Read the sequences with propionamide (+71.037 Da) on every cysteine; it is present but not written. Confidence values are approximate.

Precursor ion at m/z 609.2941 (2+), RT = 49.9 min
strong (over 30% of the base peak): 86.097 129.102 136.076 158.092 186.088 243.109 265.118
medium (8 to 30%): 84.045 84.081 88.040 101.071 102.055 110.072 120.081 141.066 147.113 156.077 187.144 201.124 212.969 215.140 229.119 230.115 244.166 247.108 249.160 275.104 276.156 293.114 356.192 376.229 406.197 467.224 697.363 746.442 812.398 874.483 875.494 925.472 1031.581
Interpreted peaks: 84.05 imm E-H2O | 86.10 imm L/I | 88.04 imm D | 101.07 imm Q | 102.06 a1 | 110.07 imm H | 136.08 imm Y | 156.08 y1 | 201.12 int LS | 229.12 int LD | 243.11 y2 | 265.12 a2 | 275.10 b2-H2O | 293.11 b2 | 356.19 y3 | 406.20 b3 | 467.22 y4-NH3 | 697.36 y6 | 812.40 y7 | 925.47 y8
Peptide candidates:
1. EYLDNVQLSH: 99%
Modifications: none
Calculated monoisotopic mass: 1216.5724 Da
Bond coverage: 6 of 9
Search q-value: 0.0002
From protein: ATP binding cassette subfamily D member 3 (ABCD3, A0A3Q1LG95)
Taxon: Bos taurus
Observed mass: 1216.574 Da
Peptide ends: one end was not made by the enzyme
Order not fixed by the main ion series: E1-Y2, N5-Q7

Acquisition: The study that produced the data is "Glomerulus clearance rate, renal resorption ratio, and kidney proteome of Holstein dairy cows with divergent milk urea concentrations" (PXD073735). The sample was prepared from Bos taurus. Recorded for this sample: strain: German Holstein; material: kidney cortex and medulla; medium: total mixed ration, 15% crude protein. The digest was prepared with trypsin. Tandem mass spectra were obtained on Q Exactive HF.